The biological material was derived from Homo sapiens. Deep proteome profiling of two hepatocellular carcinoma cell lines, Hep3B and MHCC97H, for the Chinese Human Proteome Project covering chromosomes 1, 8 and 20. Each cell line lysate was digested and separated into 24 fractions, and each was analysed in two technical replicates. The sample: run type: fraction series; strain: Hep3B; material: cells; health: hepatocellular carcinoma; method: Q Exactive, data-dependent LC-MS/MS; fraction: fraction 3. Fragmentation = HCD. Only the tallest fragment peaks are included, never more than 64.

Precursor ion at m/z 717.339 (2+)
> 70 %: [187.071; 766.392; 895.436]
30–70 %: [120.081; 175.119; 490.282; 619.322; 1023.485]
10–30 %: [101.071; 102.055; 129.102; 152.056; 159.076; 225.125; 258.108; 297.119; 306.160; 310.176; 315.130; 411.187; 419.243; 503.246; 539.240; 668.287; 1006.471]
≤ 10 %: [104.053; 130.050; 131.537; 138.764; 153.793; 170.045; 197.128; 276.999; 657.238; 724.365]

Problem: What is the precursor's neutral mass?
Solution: Subtract 1.00728 from the m/z and multiply the result by 2: 1432.663 Da.

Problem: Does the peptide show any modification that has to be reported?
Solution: Yep: cyclisation to pyroglutamate on the N-terminus.

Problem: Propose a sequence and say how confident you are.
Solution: [Gln->pyro-Glu]-QIGEQEFEALMR
Assignment confidence: almost certain, 99%
Next best: none close

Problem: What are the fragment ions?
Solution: imm(Q) at 101.071; imm(E) at 102.055; imm(M) at 104.053; imm(F) at 120.081; int(GE-CO) at 159.076; y(1) at 175.119; int(GE) at 187.071; a(2) at 197.128; b(2) at 225.125; int(EQ) at 258.108; int(GEQ-H2O) at 297.119; y(2) at 306.160; int(GEQ) at 315.130; b(4) at 411.187; y(3) at 419.243; y(4) at 490.282; y(8)-H2O^2 at 503.246; b(5) at 539.240; y(5) at 619.322; b(6) at 668.287; y(6) at 766.392; y(7) at 895.436; y(8)-NH3 at 1006.471; y(8) at 1023.485

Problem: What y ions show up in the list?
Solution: y1, y2, y3, y4, y5, y6, y7 and y8.

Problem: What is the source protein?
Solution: Alpha-adducin (ADD1, P35611), residues 371 to 382.

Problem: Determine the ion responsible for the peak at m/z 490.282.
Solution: m/z 490.282 is due to y(4), that is, the last 4 residues (ALMR), charge 1+.

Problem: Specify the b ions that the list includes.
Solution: b2, b4, b5 and b6.